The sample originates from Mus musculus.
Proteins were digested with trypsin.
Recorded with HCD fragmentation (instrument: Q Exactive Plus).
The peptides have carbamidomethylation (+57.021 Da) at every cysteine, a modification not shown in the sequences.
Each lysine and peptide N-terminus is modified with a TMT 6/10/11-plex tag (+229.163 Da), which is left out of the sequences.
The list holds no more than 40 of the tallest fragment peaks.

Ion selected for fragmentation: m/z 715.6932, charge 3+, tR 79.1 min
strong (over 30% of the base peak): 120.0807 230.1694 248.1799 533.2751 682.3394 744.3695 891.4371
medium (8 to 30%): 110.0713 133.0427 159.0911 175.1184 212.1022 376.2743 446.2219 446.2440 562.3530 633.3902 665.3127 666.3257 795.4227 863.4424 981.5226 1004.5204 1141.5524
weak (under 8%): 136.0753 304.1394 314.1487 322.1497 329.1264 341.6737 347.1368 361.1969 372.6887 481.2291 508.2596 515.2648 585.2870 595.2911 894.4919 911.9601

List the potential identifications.
1. TDSPNFLCSVLPSHWR, probability 99%

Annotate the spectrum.
  175.1184 y1
  361.1969 y2
  585.2870 y4
  682.3394 y5
  341.6737 y5 2+
  795.4227 y6
  894.4919 y7
  981.5226 y8
  1141.5524 y9
  446.2440 b2
  533.2751 b3
  744.3695 b5
  891.4371 b6
  1004.5204 b7
  481.2291 y3-NH3
  665.3127 y5-NH3
  515.2648 b3-H2O
  863.4424 a6
  212.1022 int(PN)
  304.1394 int(PSH-H2O)
  322.1497 int(PSH)
  329.1264 int(CSV-H2O)
  347.1368 int(CSV)
  110.0713 H immonium
  120.0807 F immonium
  133.0427 C(cam) immonium
  159.0911 W immonium
  230.1694 tag ion

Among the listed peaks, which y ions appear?
y1, y2, y4, y5, y6, y7, y8 and y9.

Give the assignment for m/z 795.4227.
You are looking at y6 at m/z 795.4227, which corresponds to the last 6 residues (LPSHWR), charge 1+.

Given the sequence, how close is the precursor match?
The theoretical m/z is 715.6965, which gives an error of -4.6 ppm.